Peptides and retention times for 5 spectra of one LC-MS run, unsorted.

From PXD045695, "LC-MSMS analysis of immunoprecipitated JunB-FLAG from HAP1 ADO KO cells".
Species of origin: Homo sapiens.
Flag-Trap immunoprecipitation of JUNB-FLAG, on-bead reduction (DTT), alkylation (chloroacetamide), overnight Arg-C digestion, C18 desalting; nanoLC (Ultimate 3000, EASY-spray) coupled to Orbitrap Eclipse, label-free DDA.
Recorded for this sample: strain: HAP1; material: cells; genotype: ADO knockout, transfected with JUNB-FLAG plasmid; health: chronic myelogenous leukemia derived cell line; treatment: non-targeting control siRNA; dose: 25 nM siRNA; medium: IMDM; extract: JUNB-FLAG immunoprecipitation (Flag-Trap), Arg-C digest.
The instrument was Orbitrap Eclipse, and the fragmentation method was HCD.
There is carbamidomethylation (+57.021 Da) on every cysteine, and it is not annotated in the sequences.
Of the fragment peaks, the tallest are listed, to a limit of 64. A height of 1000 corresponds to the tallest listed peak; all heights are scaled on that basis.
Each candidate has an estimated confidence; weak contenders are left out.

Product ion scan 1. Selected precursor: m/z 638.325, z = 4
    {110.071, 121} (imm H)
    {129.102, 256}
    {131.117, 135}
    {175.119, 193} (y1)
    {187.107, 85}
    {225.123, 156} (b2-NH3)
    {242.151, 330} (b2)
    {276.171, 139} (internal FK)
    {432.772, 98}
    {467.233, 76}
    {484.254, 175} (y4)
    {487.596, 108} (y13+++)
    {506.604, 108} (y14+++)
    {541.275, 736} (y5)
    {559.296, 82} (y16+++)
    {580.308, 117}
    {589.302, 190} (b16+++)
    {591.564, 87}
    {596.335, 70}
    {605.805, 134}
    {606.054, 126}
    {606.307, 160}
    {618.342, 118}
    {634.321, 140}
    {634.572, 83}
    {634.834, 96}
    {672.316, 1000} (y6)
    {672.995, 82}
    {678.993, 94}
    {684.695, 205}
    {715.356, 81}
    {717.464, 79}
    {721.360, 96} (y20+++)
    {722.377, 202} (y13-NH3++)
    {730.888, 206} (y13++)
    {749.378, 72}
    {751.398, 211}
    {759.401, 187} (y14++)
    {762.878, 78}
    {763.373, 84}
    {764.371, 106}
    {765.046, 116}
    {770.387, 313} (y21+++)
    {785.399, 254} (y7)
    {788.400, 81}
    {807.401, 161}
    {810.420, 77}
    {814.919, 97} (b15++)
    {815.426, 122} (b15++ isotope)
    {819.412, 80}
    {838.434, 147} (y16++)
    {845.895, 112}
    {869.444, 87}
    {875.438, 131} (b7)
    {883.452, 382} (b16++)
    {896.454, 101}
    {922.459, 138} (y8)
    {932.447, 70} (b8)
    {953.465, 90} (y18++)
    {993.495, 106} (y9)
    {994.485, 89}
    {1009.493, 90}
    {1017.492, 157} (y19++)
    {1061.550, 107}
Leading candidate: IQFKQDDGTGPEKIAHIMGPPDR, 0.99
Retention time: 40.5 min

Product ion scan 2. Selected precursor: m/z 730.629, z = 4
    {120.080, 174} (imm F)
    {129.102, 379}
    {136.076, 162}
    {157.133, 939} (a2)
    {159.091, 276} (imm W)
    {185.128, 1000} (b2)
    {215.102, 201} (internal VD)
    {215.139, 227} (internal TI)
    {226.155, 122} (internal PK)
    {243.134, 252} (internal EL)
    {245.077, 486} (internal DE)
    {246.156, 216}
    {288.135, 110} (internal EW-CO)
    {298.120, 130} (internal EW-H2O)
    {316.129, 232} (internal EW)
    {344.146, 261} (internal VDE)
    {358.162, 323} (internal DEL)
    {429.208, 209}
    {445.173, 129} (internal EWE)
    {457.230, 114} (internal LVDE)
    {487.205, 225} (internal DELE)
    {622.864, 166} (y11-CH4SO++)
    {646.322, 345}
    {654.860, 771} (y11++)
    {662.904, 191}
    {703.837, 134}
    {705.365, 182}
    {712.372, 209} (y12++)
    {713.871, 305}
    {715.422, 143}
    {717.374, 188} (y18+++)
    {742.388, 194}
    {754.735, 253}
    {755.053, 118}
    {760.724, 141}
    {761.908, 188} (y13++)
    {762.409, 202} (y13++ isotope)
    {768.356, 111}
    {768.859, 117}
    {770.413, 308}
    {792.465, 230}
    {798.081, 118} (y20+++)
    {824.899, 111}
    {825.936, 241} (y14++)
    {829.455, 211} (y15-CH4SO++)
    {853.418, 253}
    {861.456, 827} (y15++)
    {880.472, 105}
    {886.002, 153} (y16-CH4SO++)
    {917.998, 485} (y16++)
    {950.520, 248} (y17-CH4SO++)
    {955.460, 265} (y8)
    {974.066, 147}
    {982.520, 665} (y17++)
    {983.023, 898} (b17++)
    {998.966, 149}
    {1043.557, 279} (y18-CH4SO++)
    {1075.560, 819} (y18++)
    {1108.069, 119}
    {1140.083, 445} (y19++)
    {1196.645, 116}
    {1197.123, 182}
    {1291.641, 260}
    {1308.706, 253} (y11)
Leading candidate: ALVDELEWEIAQVDPKKTIQM(+15.99)GSFR, 0.99
Retention time: 65.3 min

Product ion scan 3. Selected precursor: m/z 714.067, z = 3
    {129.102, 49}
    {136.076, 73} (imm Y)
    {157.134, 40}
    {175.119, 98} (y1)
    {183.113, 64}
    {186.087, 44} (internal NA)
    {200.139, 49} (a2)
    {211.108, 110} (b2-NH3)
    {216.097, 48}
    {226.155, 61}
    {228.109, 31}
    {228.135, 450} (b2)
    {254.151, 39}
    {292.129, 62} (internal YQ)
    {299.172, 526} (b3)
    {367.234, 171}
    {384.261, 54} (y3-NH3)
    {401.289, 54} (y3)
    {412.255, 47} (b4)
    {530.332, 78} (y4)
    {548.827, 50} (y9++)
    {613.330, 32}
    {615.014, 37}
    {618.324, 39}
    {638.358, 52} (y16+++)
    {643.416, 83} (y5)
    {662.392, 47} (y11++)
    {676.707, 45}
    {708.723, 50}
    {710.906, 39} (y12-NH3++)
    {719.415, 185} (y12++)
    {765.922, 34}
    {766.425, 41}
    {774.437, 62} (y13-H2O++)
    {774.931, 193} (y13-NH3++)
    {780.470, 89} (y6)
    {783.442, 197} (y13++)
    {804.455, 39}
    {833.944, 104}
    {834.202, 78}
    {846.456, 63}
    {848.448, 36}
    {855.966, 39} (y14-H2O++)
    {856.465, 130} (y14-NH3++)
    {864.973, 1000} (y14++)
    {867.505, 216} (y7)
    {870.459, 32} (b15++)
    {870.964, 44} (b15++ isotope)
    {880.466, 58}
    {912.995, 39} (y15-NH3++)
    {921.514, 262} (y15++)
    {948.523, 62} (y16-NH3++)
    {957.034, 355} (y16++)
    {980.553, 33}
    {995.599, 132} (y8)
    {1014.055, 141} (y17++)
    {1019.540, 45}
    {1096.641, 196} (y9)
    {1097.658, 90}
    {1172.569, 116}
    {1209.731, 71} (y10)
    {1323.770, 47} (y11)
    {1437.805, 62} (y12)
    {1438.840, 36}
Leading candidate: LNAIYQNNLTKSHIEIIR, 0.99
Retention time: 43.4 min

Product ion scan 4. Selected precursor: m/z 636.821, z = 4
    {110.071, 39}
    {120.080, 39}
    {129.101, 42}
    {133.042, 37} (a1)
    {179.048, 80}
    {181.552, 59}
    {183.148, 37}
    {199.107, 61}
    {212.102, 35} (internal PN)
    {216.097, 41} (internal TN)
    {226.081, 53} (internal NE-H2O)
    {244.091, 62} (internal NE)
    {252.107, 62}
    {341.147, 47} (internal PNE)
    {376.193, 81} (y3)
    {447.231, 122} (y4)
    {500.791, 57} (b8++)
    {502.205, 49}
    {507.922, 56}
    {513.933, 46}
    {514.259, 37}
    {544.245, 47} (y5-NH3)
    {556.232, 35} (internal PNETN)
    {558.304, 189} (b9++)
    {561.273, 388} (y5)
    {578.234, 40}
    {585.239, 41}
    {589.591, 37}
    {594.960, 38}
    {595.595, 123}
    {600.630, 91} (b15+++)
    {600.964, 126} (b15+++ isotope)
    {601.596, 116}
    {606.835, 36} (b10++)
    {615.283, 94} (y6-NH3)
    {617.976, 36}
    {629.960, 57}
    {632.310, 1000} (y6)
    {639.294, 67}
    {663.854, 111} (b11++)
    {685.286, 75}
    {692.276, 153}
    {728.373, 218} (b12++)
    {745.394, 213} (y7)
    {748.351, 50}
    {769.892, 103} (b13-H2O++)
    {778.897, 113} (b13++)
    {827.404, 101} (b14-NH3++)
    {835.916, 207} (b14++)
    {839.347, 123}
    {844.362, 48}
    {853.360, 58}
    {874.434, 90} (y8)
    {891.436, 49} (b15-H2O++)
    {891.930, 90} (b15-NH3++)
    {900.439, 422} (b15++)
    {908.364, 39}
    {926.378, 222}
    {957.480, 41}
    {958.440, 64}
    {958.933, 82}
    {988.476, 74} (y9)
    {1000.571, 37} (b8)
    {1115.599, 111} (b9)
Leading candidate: CGKKKVWLDPNETNEIANANSR, 0.99
Retention time: 29.8 min

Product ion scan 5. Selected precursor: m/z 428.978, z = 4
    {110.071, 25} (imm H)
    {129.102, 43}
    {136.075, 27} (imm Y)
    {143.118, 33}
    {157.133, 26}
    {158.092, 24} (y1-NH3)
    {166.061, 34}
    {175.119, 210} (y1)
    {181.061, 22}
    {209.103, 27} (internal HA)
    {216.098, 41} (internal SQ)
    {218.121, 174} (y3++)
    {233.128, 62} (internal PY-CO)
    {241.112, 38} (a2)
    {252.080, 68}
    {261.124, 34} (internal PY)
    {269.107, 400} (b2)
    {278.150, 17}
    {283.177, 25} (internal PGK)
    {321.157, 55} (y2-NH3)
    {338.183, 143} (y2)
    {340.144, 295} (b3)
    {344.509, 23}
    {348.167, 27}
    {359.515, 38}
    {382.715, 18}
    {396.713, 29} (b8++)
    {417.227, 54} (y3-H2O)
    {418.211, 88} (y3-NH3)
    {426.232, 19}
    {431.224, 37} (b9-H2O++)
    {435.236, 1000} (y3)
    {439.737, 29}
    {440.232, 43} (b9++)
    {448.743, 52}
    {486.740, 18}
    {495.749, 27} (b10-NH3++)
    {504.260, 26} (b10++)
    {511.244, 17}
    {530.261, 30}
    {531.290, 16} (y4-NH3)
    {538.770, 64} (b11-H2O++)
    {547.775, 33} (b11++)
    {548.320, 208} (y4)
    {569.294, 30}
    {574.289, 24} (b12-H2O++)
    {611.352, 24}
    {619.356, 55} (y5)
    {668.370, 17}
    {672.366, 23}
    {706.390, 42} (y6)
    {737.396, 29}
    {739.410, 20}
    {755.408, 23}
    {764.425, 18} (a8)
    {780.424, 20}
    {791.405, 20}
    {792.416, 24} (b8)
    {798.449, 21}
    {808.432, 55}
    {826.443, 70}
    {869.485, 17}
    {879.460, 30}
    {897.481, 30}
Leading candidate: MHAPGKGLSQSALPYR, 0.99
Retention time: 27.8 min